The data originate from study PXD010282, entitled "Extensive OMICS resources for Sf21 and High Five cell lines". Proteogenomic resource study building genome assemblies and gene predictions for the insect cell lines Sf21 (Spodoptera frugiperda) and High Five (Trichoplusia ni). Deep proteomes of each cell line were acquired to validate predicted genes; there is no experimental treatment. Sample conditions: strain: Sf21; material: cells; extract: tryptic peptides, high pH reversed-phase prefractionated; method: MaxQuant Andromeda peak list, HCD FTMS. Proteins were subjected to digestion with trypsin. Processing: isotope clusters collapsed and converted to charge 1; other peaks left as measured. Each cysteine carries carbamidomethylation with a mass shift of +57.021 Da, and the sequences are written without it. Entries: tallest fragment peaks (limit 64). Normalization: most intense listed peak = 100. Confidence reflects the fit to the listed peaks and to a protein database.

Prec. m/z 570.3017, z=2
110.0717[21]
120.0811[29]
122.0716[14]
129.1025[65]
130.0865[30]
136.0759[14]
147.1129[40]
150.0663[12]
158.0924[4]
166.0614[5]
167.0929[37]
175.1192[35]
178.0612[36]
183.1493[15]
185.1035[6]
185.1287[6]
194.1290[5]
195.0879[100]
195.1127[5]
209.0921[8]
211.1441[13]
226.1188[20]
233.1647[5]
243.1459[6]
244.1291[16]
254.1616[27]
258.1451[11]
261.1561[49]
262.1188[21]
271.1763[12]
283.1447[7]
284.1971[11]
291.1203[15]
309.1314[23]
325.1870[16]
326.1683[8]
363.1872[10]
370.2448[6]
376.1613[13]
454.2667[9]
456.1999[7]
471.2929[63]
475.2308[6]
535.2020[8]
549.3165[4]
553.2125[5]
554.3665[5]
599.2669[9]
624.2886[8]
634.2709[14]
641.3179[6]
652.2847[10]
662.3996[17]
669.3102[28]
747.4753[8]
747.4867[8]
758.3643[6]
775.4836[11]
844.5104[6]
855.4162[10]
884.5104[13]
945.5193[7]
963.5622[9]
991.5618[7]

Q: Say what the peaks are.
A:
147.1129	y1 +K
261.1561	y2 +N
471.2929	y4 +PL
945.5193	y8
195.0879	b2 +GH
309.1314	b3 +N
456.1999	b4 +F
669.3102	b6 +NV
129.1025	y1-H2O
130.0865	y1-NH3
243.1459	y2-H2O
244.1291	y2-NH3
454.2667	y4-NH3
291.1203	b3-H2O
553.2125	b5-NH3
652.2847	b6-NH3
167.0929	a2
641.3179	a6
183.1493	internal PL-CO
211.1441	internal PL
262.1188	internal NF
325.1870	internal PLN
376.1613	internal NFN
475.2308	internal NFNV
110.0717	immonium H
120.0811	immonium F

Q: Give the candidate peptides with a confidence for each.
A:
#1 GHNFNVPLNK - 0.99

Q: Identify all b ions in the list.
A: b2, b3, b4 and b6.

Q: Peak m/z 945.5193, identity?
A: Ion: y8. m/z: 945.5193. Corresponds to the last 8 residues (NFNVPLNK), charge 1+.

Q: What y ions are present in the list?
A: y1, y2, y4 and y8.